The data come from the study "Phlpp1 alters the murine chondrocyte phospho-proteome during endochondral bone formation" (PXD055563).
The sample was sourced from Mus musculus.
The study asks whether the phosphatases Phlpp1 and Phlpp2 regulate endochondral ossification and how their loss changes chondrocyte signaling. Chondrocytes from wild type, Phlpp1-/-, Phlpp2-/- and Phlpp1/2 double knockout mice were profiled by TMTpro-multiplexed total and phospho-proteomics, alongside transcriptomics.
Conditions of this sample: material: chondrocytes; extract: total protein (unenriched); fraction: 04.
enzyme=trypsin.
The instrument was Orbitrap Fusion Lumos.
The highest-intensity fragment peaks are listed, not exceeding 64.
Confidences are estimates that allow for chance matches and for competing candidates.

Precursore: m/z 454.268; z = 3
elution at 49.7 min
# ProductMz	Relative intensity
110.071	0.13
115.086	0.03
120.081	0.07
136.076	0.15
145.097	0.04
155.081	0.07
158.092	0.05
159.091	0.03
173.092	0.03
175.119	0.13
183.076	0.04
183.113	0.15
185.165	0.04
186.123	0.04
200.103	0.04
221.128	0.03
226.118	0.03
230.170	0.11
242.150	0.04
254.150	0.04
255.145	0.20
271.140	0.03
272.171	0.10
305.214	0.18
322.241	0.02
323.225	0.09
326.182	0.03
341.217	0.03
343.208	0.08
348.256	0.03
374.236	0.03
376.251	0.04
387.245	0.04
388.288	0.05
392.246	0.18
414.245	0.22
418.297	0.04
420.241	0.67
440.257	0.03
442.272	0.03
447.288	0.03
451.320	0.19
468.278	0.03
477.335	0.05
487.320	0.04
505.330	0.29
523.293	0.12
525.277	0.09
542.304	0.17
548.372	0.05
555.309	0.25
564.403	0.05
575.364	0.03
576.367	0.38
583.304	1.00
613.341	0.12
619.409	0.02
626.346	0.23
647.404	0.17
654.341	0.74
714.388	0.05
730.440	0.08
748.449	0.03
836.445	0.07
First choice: (+304.21)-SLAATAQAAPR [almost certain]
Mods: a TMTpro tag on the N-terminus; Elemental formula: C52[13C]7H102N16[15N]2O18; Calculated mass: 1359.7795 Da; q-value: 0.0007; Protein: KH domain-containing RNA-binding protein QKI (Qki, Q9QYS9); Organism: Mus musculus; Measured neutral mass: 1359.782 Da; Order taken from the database: none
Labelled peaks:
158.09 y1-NH3
175.12 y1
255.15 y2-NH3
271.14 internal AQA
272.17 y2
305.21 whole tag
326.18 y3-NH3
343.21 y3
392.25 b1
414.25 y4
477.34 a2
487.32 b2-H2O
505.33 b2
525.28 y5-NH3
542.30 y5
548.37 a3
576.37 b3
613.34 y6
619.41 a4
647.40 b4
714.39 y7
730.44 b5-H2O
748.45 b5